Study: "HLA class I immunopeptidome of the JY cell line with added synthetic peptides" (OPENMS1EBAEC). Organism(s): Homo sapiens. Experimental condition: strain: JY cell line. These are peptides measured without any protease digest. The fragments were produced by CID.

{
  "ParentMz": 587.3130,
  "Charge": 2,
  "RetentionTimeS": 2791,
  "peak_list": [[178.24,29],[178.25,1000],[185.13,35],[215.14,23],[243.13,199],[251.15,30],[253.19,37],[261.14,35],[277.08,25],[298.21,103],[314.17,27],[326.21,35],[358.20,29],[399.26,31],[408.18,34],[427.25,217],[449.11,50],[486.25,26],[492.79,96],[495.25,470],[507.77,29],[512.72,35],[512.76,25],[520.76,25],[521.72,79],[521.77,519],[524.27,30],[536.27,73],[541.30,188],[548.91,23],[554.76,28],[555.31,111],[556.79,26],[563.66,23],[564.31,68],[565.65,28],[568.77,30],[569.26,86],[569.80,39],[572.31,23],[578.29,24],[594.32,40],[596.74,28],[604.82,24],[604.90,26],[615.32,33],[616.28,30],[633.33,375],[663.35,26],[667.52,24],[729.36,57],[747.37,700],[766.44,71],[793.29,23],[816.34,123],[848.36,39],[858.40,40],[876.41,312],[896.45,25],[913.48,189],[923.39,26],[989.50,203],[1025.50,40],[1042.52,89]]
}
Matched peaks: 261.14: y2; 408.18: y3; 536.27: y4; 633.33: y5; 747.37: y6; 876.41: y7; 989.50: y8; 495.25: y8++; 185.13: b2; 298.21: b3; 427.25: b4; 541.30: b5; 766.44: b7; 913.48: b8; 1042.52: b9; 521.77: b9++; 243.13: y2-H2O; 615.32: y5-H2O; 729.36: y6-H2O; 858.40: y7-H2O; 486.25: y8-H2O++; 524.27: b5-NH3; 896.45: b8-NH3; 1025.50: b9-NH3; 512.76: b9-H2O++; 399.26: a4; 555.31: prec-CH4SO++; 277.08: internal M(+15.99)E
Ranking:
1) ALLENPKM(+15.99)EL (confidence 0.99)
Formula: C51H88N12O17S | Monoisotopic mass: 1172.6111 Da | Share of listed intensity explained: 65% | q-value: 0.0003 | Measured neutral mass: 1172.611 Da